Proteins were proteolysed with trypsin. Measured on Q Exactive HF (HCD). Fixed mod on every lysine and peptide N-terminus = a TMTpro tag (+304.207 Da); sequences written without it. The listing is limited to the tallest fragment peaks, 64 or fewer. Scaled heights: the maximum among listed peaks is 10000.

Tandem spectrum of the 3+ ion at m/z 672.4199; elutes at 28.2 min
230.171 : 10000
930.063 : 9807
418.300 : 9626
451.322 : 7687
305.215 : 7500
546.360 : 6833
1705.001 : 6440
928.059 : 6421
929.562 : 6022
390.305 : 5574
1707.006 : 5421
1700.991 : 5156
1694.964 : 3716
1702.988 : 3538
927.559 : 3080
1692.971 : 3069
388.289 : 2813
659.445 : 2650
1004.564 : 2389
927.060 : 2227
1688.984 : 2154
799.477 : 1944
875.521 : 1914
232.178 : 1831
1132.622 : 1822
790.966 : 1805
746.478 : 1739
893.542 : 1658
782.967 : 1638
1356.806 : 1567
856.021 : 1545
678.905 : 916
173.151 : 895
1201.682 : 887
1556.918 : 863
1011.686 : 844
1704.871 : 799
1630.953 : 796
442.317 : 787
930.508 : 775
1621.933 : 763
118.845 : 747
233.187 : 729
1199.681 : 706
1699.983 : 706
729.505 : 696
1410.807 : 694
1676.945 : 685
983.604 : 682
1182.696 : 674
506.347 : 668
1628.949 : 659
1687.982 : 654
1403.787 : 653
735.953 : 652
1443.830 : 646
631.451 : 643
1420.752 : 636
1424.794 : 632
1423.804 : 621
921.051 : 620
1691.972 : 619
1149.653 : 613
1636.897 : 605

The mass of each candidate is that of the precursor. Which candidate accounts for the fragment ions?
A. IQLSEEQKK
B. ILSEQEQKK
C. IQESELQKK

IQLSEEQKK, labeled A. Per candidate, the matched b and y ions number 15 for A, 10 for B and 10 for C.

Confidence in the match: 99%
Assigned peaks:
m/z 418.300: b1
m/z 451.322: y1
m/z 305.215: whole tag
m/z 546.360: b2
m/z 390.305: a1
m/z 659.445: b3
m/z 1004.564: b6
m/z 799.477: y8^2
m/z 875.521: b5
m/z 1132.622: b7
m/z 790.966: y8-17^2
m/z 746.478: b4
m/z 782.967: b8^2
m/z 1356.806: y6
m/z 678.905: y6^2
m/z 1011.686: y3
m/z 442.317: y2^2
m/z 506.347: y3^2
m/z 631.451: a3